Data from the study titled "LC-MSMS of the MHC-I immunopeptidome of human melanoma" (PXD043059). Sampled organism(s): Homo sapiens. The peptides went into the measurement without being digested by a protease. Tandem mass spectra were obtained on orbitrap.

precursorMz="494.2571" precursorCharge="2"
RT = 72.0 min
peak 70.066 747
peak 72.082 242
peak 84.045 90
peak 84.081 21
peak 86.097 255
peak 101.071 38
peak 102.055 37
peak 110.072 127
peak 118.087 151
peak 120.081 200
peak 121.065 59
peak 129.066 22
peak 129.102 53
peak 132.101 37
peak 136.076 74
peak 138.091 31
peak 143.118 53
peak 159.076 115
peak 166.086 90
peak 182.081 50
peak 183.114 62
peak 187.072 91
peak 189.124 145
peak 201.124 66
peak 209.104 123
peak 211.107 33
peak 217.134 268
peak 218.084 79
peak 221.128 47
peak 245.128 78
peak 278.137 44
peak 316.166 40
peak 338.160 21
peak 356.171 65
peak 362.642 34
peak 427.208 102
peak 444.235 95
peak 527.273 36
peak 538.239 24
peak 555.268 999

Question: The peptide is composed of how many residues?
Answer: Residues: 9.

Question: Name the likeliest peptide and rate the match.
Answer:
* HAFAQPFAV: 99%

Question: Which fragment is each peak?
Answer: 70.066 (immonium P), 72.082 (immonium V), 84.045 (immonium Q-NH3), 101.071 (immonium Q), 110.072 (immonium H), 118.087 (y1), 120.081 (immonium F), 189.124 (y2), 209.104 (b2), 217.134 (internal PF-CO), 245.128 (internal PF), 278.137 (b5++), 316.166 (internal PFA), 338.160 (b3-H2O), 356.171 (b3), 427.208 (b4), 527.273 (a5), 538.239 (b5-NH3), 555.268 (b5)

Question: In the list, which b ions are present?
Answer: b2, b3, b4 and b5.